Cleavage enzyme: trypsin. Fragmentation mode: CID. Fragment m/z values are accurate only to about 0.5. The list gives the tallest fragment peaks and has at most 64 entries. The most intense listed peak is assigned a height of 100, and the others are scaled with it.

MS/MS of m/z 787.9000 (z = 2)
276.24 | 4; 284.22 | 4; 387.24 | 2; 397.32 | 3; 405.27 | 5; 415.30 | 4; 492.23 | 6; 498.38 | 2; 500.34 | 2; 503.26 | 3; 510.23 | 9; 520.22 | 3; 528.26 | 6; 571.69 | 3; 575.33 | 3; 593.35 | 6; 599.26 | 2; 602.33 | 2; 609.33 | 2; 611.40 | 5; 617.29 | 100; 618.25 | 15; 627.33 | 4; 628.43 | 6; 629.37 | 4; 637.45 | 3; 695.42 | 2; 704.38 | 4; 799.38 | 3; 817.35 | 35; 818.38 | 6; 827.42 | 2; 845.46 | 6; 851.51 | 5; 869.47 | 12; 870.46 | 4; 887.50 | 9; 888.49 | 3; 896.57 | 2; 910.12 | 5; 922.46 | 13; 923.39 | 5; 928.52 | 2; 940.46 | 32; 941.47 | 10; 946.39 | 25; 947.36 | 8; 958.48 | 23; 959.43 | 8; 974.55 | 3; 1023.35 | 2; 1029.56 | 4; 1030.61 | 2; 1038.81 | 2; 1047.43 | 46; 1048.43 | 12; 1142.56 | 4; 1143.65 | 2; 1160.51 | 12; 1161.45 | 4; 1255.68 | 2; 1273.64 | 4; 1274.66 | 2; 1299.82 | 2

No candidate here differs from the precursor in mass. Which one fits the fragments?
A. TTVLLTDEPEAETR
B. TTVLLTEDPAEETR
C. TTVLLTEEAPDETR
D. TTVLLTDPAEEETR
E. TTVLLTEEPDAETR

Answer: C

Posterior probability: 0.99
Ion assignments: 276.24 y2, 284.22 b3-H2O, 397.32 b4-H2O, 405.27 y3, 415.30 b4, 500.34 a5, 503.26 y4-NH3, 510.23 b5-H2O, 520.22 y4, 528.26 b5, 599.26 y5-H2O, 611.40 b6-H2O, 617.29 y5, 618.25 y5 isotope, 629.37 b6, 637.45 y11 2+, 799.38 y7-H2O, 817.35 y7, 818.38 y7 isotope, 869.47 b8-H2O, 870.46 b8-H2O isotope, 887.50 b8, 888.49 b8 isotope, 940.46 b9-H2O, 941.47 b9-H2O isotope, 946.39 y8, 947.36 y8 isotope, 958.48 b9, 959.43 b9 isotope, 1047.43 y9, 1048.43 y9 isotope, 1160.51 y10, 1161.45 y10 isotope, 1255.68 y11-H2O, 1273.64 y11, 1274.66 y11 isotope